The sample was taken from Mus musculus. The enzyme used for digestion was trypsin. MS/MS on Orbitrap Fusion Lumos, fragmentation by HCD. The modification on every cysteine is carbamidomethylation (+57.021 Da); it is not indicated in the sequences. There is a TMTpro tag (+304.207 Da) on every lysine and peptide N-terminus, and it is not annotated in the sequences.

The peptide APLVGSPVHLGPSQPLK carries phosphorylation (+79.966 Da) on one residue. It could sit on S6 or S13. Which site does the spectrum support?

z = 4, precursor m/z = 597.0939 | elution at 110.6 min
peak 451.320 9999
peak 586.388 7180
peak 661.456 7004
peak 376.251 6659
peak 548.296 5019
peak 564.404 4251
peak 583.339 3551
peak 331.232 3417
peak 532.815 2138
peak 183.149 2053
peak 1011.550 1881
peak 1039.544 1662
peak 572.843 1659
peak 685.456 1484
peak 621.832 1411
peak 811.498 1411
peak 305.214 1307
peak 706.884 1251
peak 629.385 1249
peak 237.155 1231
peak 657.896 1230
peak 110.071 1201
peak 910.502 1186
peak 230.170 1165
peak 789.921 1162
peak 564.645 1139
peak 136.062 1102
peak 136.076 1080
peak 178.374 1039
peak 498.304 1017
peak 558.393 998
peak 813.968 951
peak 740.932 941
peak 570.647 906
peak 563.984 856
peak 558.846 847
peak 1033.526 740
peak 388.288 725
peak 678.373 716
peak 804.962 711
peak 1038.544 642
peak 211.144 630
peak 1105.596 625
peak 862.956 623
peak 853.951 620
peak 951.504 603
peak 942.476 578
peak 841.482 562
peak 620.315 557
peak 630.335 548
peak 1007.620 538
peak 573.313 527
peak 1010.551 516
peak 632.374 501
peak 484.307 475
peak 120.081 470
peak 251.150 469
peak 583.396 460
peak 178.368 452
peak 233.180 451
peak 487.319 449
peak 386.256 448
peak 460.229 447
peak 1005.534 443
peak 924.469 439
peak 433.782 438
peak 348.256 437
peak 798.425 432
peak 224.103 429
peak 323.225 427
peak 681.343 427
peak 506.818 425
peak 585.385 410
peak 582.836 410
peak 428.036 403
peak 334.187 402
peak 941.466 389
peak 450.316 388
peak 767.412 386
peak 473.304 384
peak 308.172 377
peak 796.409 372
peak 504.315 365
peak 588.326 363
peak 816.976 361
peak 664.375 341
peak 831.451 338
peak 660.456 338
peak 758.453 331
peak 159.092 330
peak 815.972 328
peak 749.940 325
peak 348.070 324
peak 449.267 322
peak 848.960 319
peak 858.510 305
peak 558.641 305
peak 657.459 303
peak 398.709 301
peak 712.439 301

Supporting ion data: b9++ at 621.832, b10++ at 678.373 and b11++ at 706.884. Fit: S6, not S13. S6 is the site: APLVGS[Phospho]PVHLGPSQPLK.

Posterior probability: 0.99
Peaks accounted for: immonium H at 110.071, int. PL-CO at 183.149, int. PL at 211.144, int. HL at 251.150, whole tag at 305.214, int. HLG at 308.172, y3++ at 331.232, int. PVH at 334.187, a1 at 348.256, b1 at 376.251, y1 at 451.320, b2 at 473.304, a3 at 558.393, y2 at 564.404, b9-H3PO4++ at 572.843, b3 at 586.388, b9++ at 621.832, b10-H3PO4++ at 629.385, y9-NH3++ at 632.374, a4 at 657.459, b11-H3PO4++ at 657.896, y3 at 661.456, b10++ at 678.373, b4 at 685.456, b11++ at 706.884, b13-H3PO4++ at 749.940, b13-H2O++ at 789.921, b6-H3PO4 at 811.498, b14-H3PO4++ at 813.968, b14-H2O++ at 853.951, b14++ at 862.956, b8-H3PO4 at 1007.620, b8 at 1105.596